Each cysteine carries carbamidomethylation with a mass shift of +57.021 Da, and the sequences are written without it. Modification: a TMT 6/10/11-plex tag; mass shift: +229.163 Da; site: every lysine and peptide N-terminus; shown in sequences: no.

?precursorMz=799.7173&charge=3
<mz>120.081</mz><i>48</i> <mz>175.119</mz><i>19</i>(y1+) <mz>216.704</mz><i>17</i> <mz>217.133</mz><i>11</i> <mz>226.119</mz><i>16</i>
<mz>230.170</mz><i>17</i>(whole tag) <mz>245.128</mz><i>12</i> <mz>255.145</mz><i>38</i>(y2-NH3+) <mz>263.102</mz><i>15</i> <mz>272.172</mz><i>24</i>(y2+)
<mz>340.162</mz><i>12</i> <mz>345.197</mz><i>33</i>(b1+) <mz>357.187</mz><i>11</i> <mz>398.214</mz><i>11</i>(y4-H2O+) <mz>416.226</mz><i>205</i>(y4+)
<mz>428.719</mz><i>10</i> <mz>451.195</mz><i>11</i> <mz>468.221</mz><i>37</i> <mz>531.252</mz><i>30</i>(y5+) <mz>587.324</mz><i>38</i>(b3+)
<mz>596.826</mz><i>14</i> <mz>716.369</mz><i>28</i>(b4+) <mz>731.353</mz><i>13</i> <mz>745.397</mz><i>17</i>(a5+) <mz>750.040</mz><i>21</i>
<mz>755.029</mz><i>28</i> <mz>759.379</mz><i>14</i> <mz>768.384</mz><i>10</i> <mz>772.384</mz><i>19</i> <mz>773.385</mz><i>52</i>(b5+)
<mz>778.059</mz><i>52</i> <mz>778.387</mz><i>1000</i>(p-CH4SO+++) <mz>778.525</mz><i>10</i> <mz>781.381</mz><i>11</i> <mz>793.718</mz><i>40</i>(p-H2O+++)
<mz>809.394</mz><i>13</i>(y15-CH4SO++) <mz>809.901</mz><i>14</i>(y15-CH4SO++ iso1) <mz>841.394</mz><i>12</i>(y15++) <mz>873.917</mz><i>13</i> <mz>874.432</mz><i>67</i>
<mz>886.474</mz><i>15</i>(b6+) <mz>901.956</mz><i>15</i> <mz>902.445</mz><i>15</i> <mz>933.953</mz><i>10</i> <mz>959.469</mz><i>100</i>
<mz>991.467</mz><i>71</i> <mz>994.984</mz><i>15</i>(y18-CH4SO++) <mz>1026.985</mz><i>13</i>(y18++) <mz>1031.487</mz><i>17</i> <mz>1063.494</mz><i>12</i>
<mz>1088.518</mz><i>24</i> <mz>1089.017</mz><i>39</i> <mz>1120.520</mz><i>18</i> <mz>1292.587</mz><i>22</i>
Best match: DLEEGIQALM[Oxidation]QELEDGSPR and a sodium ion in place of a proton (+21.982 Da), position not fixed by the fragments
ID confidence: 90%
Source protein: Somatotropin (Gh1, P01244)
Residues: 140-158
Protein's organism: Rattus norvegicus
Measured neutral mass: 2396.130 Da

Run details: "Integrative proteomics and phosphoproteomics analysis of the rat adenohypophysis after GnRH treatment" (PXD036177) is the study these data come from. Sample organism: Rattus norvegicus. The enzyme used for digestion was trypsin. The instrument was Q Exactive HF, and the fragmentation method was HCD.